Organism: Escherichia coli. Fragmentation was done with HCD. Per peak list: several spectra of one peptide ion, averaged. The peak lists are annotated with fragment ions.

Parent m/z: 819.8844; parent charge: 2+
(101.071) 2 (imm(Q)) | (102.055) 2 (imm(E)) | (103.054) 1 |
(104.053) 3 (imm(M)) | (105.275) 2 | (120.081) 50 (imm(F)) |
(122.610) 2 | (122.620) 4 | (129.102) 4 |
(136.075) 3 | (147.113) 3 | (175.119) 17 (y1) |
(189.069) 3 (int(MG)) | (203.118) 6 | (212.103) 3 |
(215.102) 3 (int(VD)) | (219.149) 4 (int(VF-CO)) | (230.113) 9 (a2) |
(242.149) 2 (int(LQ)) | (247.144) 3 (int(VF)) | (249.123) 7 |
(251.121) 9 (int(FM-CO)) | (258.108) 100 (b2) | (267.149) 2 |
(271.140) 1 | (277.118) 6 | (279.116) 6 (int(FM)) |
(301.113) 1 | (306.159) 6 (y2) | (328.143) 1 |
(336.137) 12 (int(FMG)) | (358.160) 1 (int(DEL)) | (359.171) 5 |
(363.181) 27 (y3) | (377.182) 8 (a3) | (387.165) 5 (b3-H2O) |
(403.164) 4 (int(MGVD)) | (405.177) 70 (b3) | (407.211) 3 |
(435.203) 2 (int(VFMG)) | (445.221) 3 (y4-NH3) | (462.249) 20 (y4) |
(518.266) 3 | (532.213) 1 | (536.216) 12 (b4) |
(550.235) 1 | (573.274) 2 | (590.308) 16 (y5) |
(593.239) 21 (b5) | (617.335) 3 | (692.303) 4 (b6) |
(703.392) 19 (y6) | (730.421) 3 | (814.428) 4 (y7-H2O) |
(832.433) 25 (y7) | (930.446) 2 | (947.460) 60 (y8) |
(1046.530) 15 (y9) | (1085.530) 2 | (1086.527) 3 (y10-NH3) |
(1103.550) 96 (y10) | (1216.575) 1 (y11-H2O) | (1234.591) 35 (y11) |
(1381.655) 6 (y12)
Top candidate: [Carbamyl]-DVFMGVDELQVGMR
ID confidence: 0.99
Theoretical neutral mass: 1637.7542 Da
Protein: FKBP-type peptidyl-prolyl cis-trans isomerase SlyD (slyD, P0A9K9)
Location: 82-95
Species: Escherichia coli